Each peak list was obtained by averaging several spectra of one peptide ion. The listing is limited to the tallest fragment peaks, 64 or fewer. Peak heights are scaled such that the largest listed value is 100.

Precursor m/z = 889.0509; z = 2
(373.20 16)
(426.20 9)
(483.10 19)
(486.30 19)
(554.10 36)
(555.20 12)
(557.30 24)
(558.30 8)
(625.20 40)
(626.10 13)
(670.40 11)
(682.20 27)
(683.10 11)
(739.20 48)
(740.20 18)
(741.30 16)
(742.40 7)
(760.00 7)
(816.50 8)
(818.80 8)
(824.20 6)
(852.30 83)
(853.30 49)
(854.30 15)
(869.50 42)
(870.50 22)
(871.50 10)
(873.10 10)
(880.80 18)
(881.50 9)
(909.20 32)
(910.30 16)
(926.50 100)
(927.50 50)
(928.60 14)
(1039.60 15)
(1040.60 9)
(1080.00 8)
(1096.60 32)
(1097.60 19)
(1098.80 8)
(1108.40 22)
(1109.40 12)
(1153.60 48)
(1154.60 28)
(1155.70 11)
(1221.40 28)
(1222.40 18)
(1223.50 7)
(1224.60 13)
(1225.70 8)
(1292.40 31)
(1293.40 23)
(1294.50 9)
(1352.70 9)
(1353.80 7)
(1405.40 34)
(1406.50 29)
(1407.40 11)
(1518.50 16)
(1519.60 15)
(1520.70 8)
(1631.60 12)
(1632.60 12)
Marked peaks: 373.20 y3, 486.30 y4, 557.30 y5, 558.30 y5 M+1, 670.40 y6, 869.50 y8, 870.50 y8 M+1, 926.50 y9, 927.50 y9 M+1, 1039.60 y10, 1040.60 y10 M+1, 1096.60 y11, 1097.60 y11 M+1, 1153.60 y12, 1154.60 y12 M+1, 1224.60 y13, 1225.70 y13 M+1, 1352.70 y15, 1353.80 y15 M+1
Peptide matches:
  [+42.0106]-VAVLGAAGGIGQALALLLK (secure)
Elemental formula: C82H145N21O22 | Monoisotopic mass: 1776.0873 Da | From protein: Malate dehydrogenase (mdh, P61889) | Position in protein: 3-21 | Stretches of unproven order: V1-L4, G5-A6, Q12-A13, L17-K19

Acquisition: This one is from Escherichia coli. Precursors were fragmented using CID. The fragment scans are low resolution (about ±0.5 m/z).